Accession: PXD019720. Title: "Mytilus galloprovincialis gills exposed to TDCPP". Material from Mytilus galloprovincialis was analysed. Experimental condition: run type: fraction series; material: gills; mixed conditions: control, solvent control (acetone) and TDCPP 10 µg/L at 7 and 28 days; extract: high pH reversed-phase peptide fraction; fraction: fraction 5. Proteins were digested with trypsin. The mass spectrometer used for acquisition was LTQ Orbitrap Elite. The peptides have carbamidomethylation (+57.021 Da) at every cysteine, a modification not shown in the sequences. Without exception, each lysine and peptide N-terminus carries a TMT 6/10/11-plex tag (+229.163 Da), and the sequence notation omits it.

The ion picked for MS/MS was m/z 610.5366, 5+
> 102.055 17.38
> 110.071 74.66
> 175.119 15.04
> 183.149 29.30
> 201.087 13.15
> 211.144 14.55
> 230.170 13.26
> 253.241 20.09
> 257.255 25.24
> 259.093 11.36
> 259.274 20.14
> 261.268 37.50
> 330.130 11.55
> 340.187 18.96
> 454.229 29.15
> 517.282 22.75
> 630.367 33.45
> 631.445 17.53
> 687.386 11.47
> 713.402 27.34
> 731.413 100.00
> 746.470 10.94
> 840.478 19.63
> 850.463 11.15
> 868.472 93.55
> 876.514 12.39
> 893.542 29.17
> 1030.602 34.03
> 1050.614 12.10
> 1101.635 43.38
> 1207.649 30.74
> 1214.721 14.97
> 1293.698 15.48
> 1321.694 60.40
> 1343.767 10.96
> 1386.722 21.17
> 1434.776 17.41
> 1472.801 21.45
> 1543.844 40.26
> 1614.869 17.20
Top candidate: SAELTHPIENIAAEEIAHFDKVR - 0.99
Chemical formula: C130[13C]8H220N34[15N]2O41
Calculated mass: 3047.6446 Da
Precursor error: +0.7 ppm
Explained intensity: 86%
Neutral mass: 3047.647 Da
Cleavage: one end was not made by the enzyme
Order not shown by the fragments: S1-E3, P7-E9, K21-V22
Annotation:
| m/z | ion |
|---|---|
| 102.06 | Imm-E |
| 110.07 | Imm-H |
| 175.12 | y1 |
| 183.15 | internal-PI-28 |
| 201.09 | internal-AE |
| 211.14 | internal-PI |
| 230.17 | cleaved tag |
| 259.09 | internal-EE |
| 330.13 | internal-AEE |
| 340.19 | internal-PIE |
| 454.23 | internal-PIEN |
| 517.28 | b3 |
| 630.37 | b4 |
| 631.45 | y3 |
| 713.40 | b5-18 |
| 731.41 | b5 |
| 746.47 | y4 |
| 840.48 | a6 |
| 850.46 | b6-18 |
| 868.47 | b6 |
| 876.51 | y5-17 |
| 893.54 | y5 |
| 1030.60 | y6 |
| 1101.64 | y7 |
| 1207.65 | b9 |
| 1214.72 | y8 |
| 1293.70 | a10 |
| 1321.69 | b10 |
| 1343.77 | y9 |
| 1434.78 | b11 |
| 1472.80 | y10 |
| 1543.84 | y11 |
| 1614.87 | y12 |